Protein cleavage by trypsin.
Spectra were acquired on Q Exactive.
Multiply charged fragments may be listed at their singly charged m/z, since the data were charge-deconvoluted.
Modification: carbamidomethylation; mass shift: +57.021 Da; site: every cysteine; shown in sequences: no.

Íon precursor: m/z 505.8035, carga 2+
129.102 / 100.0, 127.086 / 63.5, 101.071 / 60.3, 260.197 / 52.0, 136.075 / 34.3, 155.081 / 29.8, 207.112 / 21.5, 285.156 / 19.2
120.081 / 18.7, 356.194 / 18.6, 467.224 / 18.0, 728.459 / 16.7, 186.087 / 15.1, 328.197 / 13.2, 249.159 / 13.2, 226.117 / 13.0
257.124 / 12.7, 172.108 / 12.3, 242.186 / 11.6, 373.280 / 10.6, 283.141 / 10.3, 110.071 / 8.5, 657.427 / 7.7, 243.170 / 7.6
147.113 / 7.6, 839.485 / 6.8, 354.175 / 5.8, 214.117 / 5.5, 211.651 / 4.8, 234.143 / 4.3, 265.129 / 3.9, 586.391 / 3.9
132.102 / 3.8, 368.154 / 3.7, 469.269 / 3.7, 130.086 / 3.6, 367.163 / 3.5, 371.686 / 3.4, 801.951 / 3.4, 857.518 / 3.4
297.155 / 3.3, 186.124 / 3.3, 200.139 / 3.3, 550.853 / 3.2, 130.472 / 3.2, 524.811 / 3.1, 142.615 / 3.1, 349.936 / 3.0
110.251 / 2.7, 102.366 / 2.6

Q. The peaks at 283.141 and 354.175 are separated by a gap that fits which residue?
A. They sit 71.034 apart, and that matches alanine (A) (residue mass 71.037).

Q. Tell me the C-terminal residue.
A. L/I = leucine or isoleucine.

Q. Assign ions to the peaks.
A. immonium Q 101.071, a2 127.086, y1 132.102, b2 155.081, y2-H2O 242.186, y2-NH3 243.170, int(AAN) 257.124, y2 260.197, b3-H2O 265.129, b3 283.141, int(ANV) 285.156, int(PQA) 297.155, b4 354.175, int(AANV) 356.194, y3 373.280, y5 586.391, y6 657.427, y7 728.459

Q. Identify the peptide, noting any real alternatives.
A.
1) GPQAANVIKL (99%)

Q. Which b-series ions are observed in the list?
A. b2, b3 and b4.

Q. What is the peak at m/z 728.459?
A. You are looking at y7 at m/z 728.459, which corresponds to the last 7 residues (AANVIKL), charge 1+.

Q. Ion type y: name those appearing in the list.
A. y1, y2, y3, y5, y6 and y7.